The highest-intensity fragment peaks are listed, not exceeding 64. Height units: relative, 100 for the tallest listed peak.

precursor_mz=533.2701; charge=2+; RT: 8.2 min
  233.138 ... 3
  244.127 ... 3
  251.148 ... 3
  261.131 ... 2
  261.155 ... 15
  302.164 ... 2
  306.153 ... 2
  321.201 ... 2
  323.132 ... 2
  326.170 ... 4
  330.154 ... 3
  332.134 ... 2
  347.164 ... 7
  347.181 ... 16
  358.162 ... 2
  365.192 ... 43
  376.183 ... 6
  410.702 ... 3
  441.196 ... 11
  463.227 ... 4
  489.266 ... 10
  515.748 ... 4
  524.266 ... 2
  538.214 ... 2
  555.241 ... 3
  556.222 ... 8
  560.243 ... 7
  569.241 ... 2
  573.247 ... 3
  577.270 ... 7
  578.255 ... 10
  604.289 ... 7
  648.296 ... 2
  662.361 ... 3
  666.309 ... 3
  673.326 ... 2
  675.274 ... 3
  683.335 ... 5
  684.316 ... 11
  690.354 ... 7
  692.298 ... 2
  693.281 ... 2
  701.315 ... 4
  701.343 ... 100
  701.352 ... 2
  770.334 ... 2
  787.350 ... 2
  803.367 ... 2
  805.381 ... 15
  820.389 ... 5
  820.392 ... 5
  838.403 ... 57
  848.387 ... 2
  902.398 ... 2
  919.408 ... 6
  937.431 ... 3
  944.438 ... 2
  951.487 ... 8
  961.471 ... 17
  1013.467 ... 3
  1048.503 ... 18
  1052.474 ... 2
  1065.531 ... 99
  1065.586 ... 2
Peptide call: NLHPDIDNK [99%]
Matched intensity: 77% | Bonds covered: 7 of 8 | Source protein: Polyadenylate-binding protein, cytoplasmic and nuclear (PAB1, P04147) | Organism: Saccharomyces cerevisiae | Stretches of unproven order: N8-K9
Identified fragments: 244.13 (y2-NH3+); 251.15 (internal LH); 261.16 (y2+); 326.17 (internal PDI); 347.18 (b3-H2O+); 365.19 (b3+); 376.18 (y3+); 410.70 (y7-H2O++); 441.20 (internal PDID); 463.23 (internal LHPD); 489.27 (y4+); 524.27 (prec-H2O++); 555.24 (internal PDIDN); 560.24 (b5-NH3+); 577.27 (b5+); 604.29 (y5+); 662.36 (a6+); 673.33 (b6-NH3+); 683.34 (y6-H2O+); 684.32 (y6-NH3+); 690.35 (b6+); 701.34 (y6+); 805.38 (b7+); 820.39 (y7-H2O+); 838.40 (y7+); 902.40 (b8-NH3+); 951.49 (y8+); 1065.53 (prec+)

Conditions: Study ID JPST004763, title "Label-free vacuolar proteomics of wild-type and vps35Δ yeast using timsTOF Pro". Sample species: Saccharomyces cerevisiae. Vacuoles were isolated from wild-type and vps35 deletion Saccharomyces cerevisiae grown to stationary phase and analysed by label-free proteomics. The aim was to identify retromer cargoes that accumulate in vacuoles when the retromer subunit Vps35 is missing. Sample conditions: strain: BY4741; material: isolated vacuoles; genotype: vps35 deletion; time: stationary phase. The protein sample was treated with trypsin for digestion. Acquisition was done on timsTOF Pro.